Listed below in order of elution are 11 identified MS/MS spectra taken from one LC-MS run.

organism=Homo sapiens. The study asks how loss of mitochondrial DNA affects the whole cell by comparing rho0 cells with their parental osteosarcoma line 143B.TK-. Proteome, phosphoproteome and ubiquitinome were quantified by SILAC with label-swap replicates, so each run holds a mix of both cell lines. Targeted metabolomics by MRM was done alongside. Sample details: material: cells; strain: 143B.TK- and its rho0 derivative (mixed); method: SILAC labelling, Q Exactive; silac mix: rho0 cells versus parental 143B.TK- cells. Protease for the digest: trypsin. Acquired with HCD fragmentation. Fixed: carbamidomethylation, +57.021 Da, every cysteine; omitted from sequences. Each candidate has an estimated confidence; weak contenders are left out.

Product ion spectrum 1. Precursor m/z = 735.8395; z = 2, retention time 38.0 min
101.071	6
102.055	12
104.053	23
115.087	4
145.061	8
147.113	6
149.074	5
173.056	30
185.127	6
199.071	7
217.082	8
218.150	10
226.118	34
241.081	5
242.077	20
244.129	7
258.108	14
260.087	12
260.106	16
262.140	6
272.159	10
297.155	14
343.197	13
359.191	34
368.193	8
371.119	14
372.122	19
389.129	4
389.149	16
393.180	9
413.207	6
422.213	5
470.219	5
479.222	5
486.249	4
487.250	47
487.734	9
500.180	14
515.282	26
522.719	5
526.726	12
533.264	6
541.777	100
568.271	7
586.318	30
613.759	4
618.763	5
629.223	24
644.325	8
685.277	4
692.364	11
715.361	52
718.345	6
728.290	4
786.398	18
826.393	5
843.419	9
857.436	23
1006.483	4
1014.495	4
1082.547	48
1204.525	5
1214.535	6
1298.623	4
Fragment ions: 101.07 is Imm-Q, 102.06 is Imm-E, 145.06 is a1, 147.11 is y1, 173.06 is b1, 199.07 is int(SE-H2O), 217.08 is int(SE), 218.15 is y2, 226.12 is int(PQ), 242.08 is b2-H2O, 260.09 is b2, 297.16 is int(PQA), 368.19 is int(PQAA), 371.12 is b3-H2O, 389.13 is b3, 515.28 is y5, 533.26 is y11-NH3²⁺, 541.78 is y11²⁺, 568.27 is int(PQAAAE), 644.33 is y6, 685.28 is b6, 715.36 is y7, 786.40 is y8, 857.44 is y9, 1082.55 is y11, 1298.62 is y13
Potential peptides:
1. (carb)-ESEPQAAAEPAEAK [0.99]
PTMs: carbamylation on the N-terminus
Measured neutral mass: 1469.664 Da

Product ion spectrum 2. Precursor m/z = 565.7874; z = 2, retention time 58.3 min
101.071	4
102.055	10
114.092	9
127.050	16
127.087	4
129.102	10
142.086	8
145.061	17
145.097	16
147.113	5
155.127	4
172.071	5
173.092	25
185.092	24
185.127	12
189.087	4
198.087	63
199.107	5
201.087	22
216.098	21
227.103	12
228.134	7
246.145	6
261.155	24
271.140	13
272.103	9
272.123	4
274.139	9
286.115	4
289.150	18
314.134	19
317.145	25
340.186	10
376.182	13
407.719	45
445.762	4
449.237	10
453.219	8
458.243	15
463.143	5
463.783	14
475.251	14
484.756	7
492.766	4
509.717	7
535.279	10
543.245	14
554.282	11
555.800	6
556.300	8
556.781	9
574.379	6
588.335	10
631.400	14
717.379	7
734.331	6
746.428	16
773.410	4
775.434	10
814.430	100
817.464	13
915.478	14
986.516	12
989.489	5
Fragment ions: 102.06 is Imm-E, 129.10 is y1-H2O, 145.06 is b1, 145.10 is int(AT-CO), 147.11 is y1, 173.09 is int(AT), 198.09 is b2-H2O, 199.11 is int(TP), 216.10 is b2, 227.10 is int(PE), 261.16 is y2, 289.15 is a3, 317.15 is b3, 340.19 is int(PEI), 376.18 is y3, 407.72 is y7²⁺, 449.24 is y8-H2O²⁺, 458.24 is y8²⁺, 475.25 is y4, 484.76 is y9-H2O²⁺, 543.25 is b5, 554.28 is int(PEIVD), 556.78 is prec-H2O²⁺, 588.34 is y5, 717.38 is y6, 814.43 is y7, 915.48 is y8, 986.52 is y9
Potential peptides:
1. (carb)-TATPEIVDNK [0.99]
PTMs: carbamylation on the N-terminus
Measured neutral mass: 1129.560 Da

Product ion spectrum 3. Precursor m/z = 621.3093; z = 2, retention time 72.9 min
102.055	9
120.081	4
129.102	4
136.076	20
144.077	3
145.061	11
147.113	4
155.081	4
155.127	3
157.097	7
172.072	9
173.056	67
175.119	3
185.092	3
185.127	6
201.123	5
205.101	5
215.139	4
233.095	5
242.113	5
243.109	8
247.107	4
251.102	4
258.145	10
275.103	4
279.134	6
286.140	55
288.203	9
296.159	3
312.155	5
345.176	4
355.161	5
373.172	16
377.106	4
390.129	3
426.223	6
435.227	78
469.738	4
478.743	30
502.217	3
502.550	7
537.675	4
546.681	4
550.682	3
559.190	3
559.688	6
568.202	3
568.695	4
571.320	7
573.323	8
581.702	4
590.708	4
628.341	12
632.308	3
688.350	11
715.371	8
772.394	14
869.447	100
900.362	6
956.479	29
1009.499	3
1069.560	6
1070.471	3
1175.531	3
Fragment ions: 102.06 is Imm-E, 145.06 is a1, 155.08 is int(PG), 157.10 is int(SP-CO), 173.06 is b1, 175.12 is y1, 185.09 is int(SP), 201.12 is int(IS), 242.11 is int(SPG), 258.15 is a2, 286.14 is b2, 288.20 is y2, 345.18 is a3, 355.16 is b3-H2O, 373.17 is b3, 426.22 is y9-H2O²⁺, 435.23 is y9²⁺, 469.74 is y10-H2O²⁺, 478.74 is y10²⁺, 571.32 is y5, 628.34 is y6, 715.37 is y7, 772.39 is y8, 869.45 is y9, 956.48 is y10, 1069.56 is y11
Potential peptides:
1. (carb)-EISPGSGPGEIR [0.99]
PTMs: carbamylation on the N-terminus
Measured neutral mass: 1240.604 Da

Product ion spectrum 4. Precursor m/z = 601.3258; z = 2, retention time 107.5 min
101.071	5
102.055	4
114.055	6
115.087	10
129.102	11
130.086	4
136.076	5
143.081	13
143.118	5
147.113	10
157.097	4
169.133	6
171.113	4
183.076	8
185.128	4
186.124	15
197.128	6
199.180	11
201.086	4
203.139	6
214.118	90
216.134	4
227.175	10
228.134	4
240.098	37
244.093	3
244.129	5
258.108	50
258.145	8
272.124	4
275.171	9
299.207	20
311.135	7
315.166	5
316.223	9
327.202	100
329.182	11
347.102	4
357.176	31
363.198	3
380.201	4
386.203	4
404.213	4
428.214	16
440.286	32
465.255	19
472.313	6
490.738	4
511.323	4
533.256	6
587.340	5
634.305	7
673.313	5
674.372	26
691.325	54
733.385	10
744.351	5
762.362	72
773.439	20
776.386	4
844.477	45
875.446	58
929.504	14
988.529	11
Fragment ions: 101.07 is Imm-Q, 102.06 is Imm-E, 129.10 is y1-H2O, 130.09 is y1-NH3, 147.11 is y1, 185.13 is int(LA), 186.12 is a2, 199.18 is int(II-CO), 214.12 is b2, 227.18 is int(II), 240.10 is int(EQ-H2O), 258.11 is int(EQ), 258.15 is y2-NH3, 275.17 is y2, 299.21 is a3, 327.20 is b3, 386.20 is y3-H2O, 404.21 is y3, 440.29 is b4, 511.32 is b5, 533.26 is y4, 634.31 is y5, 673.31 is y6-H2O, 691.33 is y6, 744.35 is y7-H2O, 762.36 is y7, 875.45 is y8, 988.53 is y9
Potential peptides:
1. (carb)-GIILAGTEEQK [0.99]
PTMs: carbamylation on the N-terminus
Measured neutral mass: 1200.637 Da

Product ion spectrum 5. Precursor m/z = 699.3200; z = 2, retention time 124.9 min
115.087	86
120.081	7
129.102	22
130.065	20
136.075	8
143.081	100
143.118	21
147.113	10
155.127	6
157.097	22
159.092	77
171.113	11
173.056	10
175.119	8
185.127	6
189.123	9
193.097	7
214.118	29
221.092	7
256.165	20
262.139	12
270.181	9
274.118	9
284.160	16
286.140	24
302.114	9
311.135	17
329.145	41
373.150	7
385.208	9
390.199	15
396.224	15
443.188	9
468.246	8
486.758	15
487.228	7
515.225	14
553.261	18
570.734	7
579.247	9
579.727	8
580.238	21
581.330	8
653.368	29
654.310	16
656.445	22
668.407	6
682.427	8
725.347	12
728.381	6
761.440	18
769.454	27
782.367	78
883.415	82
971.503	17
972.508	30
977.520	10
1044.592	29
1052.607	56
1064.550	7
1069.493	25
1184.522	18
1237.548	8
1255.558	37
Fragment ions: 115.09 is a1, 129.10 is y1-H2O, 136.08 is Imm-Y, 143.08 is b1, 147.11 is y1, 159.09 is Imm-W, 214.12 is b2, 262.14 is y2, 274.12 is int(DW-CO), 302.11 is int(DW), 311.14 is b3-H2O, 329.15 is b3, 373.15 is int(ADW), 390.20 is y3, 487.23 is a4, 515.23 is b4, 553.26 is y4, 654.31 is y5, 725.35 is y6, 782.37 is y7, 883.42 is y8, 1069.49 is y9, 1184.52 is y10, 1237.55 is y11-H2O, 1255.56 is y11
Potential peptides:
1. (carb)-VADWTGATYQDK [0.99]
PTMs: carbamylation on the N-terminus
Measured neutral mass: 1396.625 Da

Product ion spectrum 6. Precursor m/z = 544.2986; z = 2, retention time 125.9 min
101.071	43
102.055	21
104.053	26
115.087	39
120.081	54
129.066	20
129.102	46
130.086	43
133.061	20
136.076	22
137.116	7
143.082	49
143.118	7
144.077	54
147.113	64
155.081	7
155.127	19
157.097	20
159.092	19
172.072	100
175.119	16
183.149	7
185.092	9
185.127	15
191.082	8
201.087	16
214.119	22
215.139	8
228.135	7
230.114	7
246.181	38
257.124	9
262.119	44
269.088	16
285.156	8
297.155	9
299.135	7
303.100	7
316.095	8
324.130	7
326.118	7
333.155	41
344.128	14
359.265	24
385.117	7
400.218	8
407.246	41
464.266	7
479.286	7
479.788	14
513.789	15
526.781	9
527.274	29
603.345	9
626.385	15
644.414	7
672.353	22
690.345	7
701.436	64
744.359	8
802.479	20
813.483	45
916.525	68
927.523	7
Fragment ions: 101.07 is Imm-Q, 129.10 is y1-H2O, 130.09 is y1-NH3, 144.08 is a1, 147.11 is y1, 159.09 is Imm-W, 172.07 is b1, 246.18 is y2, 269.09 is b2-NH3, 359.27 is y3, 644.41 is y5, 701.44 is y6, 802.48 is y7, 916.53 is y8
Potential peptides:
1. (carb)-QNTGVWLVK [0.99]
PTMs: carbamylation on the N-terminus
Measured neutral mass: 1086.583 Da

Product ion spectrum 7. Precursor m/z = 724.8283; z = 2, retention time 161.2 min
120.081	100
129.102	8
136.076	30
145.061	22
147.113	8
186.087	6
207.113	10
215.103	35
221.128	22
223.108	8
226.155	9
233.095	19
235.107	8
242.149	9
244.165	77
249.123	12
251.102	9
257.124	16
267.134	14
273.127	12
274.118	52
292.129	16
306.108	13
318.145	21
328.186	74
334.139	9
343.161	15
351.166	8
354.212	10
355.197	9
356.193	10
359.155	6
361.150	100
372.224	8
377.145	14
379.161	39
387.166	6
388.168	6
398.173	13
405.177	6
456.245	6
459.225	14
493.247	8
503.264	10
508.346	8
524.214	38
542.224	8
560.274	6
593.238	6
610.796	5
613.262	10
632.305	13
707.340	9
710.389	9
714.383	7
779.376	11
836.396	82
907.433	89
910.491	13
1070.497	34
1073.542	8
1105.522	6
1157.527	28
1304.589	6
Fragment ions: 120.08 is Imm-F, 129.10 is y1-H2O, 136.08 is Imm-Y, 145.06 is b1, 147.11 is y1, 207.11 is int(FS-CO), 223.11 is int(SY-CO), 226.16 is y2-H2O, 235.11 is int(FS), 244.17 is y2, 251.10 is int(SY), 274.12 is b2-H2O, 292.13 is b2, 334.14 is int(GFE), 351.17 is a3, 354.21 is y3-H2O, 355.20 is y3-NH3, 361.15 is b3-H2O, 372.22 is y3, 379.16 is b3, 398.17 is int(FSY), 405.18 is int(AGFE), 503.26 is y4, 524.21 is b4-H2O, 542.22 is b4, 613.26 is b5, 632.31 is y5, 779.38 is y6, 836.40 is y7, 907.43 is y8, 1070.50 is y9, 1157.53 is y10, 1304.59 is y11
Potential peptides:
1. (carb)-TFSYAGFEMQPK [0.99]
PTMs: carbamylation on the N-terminus
Measured neutral mass: 1447.642 Da

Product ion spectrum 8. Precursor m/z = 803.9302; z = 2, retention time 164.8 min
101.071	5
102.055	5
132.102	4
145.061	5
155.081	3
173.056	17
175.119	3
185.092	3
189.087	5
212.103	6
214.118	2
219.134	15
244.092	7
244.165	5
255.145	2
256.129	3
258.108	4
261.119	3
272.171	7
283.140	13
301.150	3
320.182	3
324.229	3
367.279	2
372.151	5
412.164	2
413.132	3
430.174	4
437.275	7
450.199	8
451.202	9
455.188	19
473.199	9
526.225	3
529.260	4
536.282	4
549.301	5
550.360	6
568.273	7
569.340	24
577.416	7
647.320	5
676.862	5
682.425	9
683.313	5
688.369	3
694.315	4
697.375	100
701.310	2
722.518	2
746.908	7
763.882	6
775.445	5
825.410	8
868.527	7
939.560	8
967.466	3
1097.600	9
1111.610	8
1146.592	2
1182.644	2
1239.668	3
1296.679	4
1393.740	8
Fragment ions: 145.06 is int(GD-CO), 155.08 is int(PG), 173.06 is int(GD), 175.12 is y1, 185.09 is int(PS), 212.10 is int(PGG), 214.12 is b2, 244.09 is int(AGD), 255.15 is y2-NH3, 272.17 is y2, 283.14 is int(PGGA), 455.19 is int(PGGAGD), 569.34 is y5, 682.43 is y6, 688.37 is y15-H2O²⁺, 697.38 is y15²⁺, 746.91 is y16²⁺, 868.53 is y8, 939.56 is y9, 1111.61 is y11, 1182.64 is y12, 1239.67 is y13, 1296.68 is y14, 1393.74 is y15
Potential peptides:
1. (carb)-AVPGGAGDASVLPSLPR [0.99]
PTMs: carbamylation on the N-terminus
Measured neutral mass: 1605.846 Da

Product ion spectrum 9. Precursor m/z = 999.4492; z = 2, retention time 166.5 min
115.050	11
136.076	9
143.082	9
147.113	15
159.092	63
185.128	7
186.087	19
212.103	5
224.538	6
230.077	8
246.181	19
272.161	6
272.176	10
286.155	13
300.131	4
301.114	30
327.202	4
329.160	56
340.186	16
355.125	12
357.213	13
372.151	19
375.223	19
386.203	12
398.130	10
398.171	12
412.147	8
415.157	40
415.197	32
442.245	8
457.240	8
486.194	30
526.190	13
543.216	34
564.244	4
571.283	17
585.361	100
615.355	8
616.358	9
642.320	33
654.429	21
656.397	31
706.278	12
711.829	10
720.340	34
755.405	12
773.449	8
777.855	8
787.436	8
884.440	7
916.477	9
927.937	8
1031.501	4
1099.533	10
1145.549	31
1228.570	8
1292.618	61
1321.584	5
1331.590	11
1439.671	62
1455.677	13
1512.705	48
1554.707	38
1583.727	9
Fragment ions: 115.05 is b1, 136.08 is Imm-Y, 147.11 is y1, 186.09 is b2, 230.08 is int(ND), 246.18 is y2, 300.13 is b3, 301.11 is int(AND), 340.19 is int(PIE), 357.21 is y3-H2O, 372.15 is int(ANDA), 375.22 is y3, 398.13 is b4-NH3, 415.16 is b4, 486.19 is b5, 526.19 is b6-NH3, 543.22 is b6, 585.36 is y5, 656.40 is y6, 706.28 is b7, 787.44 is y7, 916.48 is y8, 1031.50 is y9, 1145.55 is y10, 1292.62 is y11, 1455.68 is y12, 1512.71 is y13, 1583.73 is y14
Potential peptides:
1. (carb)-AANDAGYFNDEMAPIEVK [0.99]
PTMs: carbamylation on the N-terminus
Measured neutral mass: 1996.884 Da

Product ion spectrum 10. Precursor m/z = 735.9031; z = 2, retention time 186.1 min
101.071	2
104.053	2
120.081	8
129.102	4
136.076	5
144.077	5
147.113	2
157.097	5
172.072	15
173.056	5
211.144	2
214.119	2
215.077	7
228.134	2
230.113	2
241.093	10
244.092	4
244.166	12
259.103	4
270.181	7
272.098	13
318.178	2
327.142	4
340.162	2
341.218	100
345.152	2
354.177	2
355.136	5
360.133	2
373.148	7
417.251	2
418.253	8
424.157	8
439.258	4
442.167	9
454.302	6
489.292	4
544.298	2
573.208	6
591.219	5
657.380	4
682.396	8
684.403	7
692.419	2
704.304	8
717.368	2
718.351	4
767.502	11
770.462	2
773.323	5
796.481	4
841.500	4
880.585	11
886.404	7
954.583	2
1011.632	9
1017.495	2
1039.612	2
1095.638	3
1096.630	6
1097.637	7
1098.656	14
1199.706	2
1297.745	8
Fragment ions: 104.05 is Imm-M, 129.10 is y1-H2O, 144.08 is int(NG-CO), 147.11 is y1, 172.07 is int(NG), 211.14 is int(IP), 215.08 is b2, 244.17 is y2, 272.10 is b3, 341.22 is y3, 345.15 is a4, 355.14 is b4-H2O, 373.15 is b4, 442.17 is b5-H2O, 454.30 is y4, 573.21 is b6-H2O, 591.22 is b6, 704.30 is b7, 767.50 is y7, 773.32 is b8-H2O, 880.59 is y8, 886.40 is b9-H2O, 1011.63 is y9, 1017.50 is b10, 1098.66 is y10, 1199.71 is y11
Potential peptides:
1. (carb)-GNGTSMISLIIPPK [0.99]
PTMs: carbamylation on the N-terminus
Measured neutral mass: 1469.792 Da

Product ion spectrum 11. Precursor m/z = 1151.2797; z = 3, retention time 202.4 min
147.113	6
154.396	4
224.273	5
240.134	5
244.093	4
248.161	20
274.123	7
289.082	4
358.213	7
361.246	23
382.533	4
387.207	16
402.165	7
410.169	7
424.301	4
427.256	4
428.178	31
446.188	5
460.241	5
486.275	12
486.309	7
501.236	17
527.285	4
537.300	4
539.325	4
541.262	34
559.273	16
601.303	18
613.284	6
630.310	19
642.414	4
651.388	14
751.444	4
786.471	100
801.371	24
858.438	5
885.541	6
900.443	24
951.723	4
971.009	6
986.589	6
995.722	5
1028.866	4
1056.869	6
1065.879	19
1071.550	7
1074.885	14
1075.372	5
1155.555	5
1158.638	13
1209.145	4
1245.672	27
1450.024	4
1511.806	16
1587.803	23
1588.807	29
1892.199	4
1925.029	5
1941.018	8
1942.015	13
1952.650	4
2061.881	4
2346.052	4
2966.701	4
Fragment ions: 147.11 is y1, 240.13 is int(PAA), 244.09 is b2, 248.16 is y2, 361.25 is y3, 428.18 is b4-H2O, 446.19 is b4, 541.26 is b5-H2O, 559.27 is b5, 630.31 is b6, 786.47 is y7, 801.37 is b8, 885.54 is y8, 900.44 is b9, 971.01 is y19²⁺, 986.59 is y9, 1158.64 is y11, 1245.67 is y12, 1511.81 is b15, 1588.81 is y15, 1941.02 is y19, 1942.02 is y19+i
Potential peptides:
1. (carb)-EATTLANGVLASLNLPAAIEDVSGDTVPQSILTK [0.90]
PTMs: carbamylation on the N-terminus
Measured neutral mass: 3450.817 Da